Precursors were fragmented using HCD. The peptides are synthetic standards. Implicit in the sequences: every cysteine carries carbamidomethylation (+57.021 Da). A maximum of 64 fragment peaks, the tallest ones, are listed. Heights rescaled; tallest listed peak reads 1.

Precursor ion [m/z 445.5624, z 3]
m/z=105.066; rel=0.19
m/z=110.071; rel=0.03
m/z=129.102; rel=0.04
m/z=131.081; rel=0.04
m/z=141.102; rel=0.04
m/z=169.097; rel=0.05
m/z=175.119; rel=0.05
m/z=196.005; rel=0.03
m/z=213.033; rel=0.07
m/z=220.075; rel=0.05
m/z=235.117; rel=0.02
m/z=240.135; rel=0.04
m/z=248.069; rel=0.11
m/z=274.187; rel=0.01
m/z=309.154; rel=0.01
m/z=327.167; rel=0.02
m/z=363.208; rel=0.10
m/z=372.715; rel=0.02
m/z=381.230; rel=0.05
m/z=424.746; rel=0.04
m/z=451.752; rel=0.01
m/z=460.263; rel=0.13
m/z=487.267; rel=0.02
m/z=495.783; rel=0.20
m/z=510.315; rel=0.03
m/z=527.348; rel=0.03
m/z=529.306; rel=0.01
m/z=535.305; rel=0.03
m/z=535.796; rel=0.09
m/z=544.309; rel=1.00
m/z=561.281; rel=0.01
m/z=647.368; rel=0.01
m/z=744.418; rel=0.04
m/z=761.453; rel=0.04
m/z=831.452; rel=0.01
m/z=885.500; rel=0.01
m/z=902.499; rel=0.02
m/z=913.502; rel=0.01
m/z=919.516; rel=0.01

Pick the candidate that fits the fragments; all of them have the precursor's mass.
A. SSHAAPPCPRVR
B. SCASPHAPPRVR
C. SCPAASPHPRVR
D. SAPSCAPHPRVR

C, namely SCPAASPHPRVR.

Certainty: 99%
Peak assignments: 110.071 is imm. H, 141.102 is PA-CO internal, 169.097 is PA internal, 175.119 is y1, 220.075 is a2, 235.117 is PH internal, 240.135 is PAA internal, 248.069 is b2, 274.187 is y2, 327.167 is PAAS internal, 363.208 is y10 3+, 372.715 is y6-NH3 2+, 381.230 is y6 2+, 424.746 is y7 2+, 451.752 is y8-NH3 2+, 460.263 is y8 2+, 487.267 is y9-NH3 2+, 495.783 is y9 2+, 510.315 is y4-NH3, 535.305 is y10-H2O 2+, 535.796 is y10-NH3 2+, 544.309 is y10 2+, 561.281 is PAASPH internal, 647.368 is y5-NH3, 761.453 is y6, 831.452 is y7-NH3, 902.499 is y8-NH3, 919.516 is y8